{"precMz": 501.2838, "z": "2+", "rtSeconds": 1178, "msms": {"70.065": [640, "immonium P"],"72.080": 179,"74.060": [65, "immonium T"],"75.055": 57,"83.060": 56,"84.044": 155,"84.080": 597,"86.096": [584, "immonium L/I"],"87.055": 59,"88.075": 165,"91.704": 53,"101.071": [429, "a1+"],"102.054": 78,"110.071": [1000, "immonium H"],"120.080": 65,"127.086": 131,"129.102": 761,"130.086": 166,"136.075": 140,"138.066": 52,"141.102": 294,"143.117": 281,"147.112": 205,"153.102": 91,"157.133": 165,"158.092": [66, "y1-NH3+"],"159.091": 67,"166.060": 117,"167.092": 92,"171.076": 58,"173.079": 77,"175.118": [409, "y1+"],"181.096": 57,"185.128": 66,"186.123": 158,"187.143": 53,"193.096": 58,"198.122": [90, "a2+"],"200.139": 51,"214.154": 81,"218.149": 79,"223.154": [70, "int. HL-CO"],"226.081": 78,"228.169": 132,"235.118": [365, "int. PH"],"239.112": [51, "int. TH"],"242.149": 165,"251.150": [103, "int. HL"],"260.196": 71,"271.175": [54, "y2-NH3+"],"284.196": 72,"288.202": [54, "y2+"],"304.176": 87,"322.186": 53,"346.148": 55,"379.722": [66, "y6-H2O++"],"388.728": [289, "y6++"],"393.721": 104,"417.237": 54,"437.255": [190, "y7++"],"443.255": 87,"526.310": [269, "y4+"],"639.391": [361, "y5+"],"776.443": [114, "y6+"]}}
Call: (cam)-APHLTHLR
Certainty: good
Mods: carbamidomethylation on the N-terminus | Calculated mass: 1000.5566 Da | Precursor mass error: -3.6 ppm | Bond coverage: 6 of 7 | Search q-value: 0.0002 | Neutral mass: 1000.553 Da | Residues whose order the peaks leave open: T5-H6

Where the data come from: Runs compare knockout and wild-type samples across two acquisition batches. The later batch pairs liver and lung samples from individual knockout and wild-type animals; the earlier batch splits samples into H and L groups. Digestion protease: trypsin. Fragmentation by HCD.